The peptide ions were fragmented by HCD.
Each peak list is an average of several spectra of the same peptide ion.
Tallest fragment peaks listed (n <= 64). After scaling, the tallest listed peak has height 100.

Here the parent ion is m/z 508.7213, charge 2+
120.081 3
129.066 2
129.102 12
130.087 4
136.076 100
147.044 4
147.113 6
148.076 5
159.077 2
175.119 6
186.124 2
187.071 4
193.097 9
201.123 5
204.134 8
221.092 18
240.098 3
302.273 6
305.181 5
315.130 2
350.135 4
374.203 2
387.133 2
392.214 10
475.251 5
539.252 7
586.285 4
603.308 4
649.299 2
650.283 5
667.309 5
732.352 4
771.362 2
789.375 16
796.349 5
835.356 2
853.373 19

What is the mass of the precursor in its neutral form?
Multiplying (m/z − 1.00728) by 2 gives a neutral mass of 1015.428 Da.

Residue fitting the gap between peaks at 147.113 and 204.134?
The spacing comes out at 57.021. That corresponds to glycine (G), residue mass 57.021.

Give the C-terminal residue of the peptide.
Lysine [K].

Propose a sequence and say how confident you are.
YGEQM(ox)STGK (99%)

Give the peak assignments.
129.102 y1-H2O+, 130.087 y1-NH3+, 136.076 imm(Y), 147.113 y1+, 159.077 internal TG, 186.124 y2-H2O+, 187.071 internal GE, 193.097 a2+, 204.134 y2+, 221.092 b2+, 305.181 y3+, 315.130 internal GEQ, 350.135 b3+, 374.203 y4-H2O+, 392.214 y4+, 475.251 y5-CH4SO+, 539.252 y5+, 603.308 y6-CH4SO+, 649.299 y6-H2O+, 650.283 y6-NH3+, 667.309 y6+, 732.352 y7-CH4SO+, 789.375 y8-CH4SO+, 796.349 y7+, 835.356 y8-H2O+, 853.373 y8+

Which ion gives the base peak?
m/z: 136.076 | Ion: imm(Y) | Description: the immonium ion of tyrosine

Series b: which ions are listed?
b2 and b3.

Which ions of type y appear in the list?
y1, y2, y3, y4, y5, y6, y7 and y8.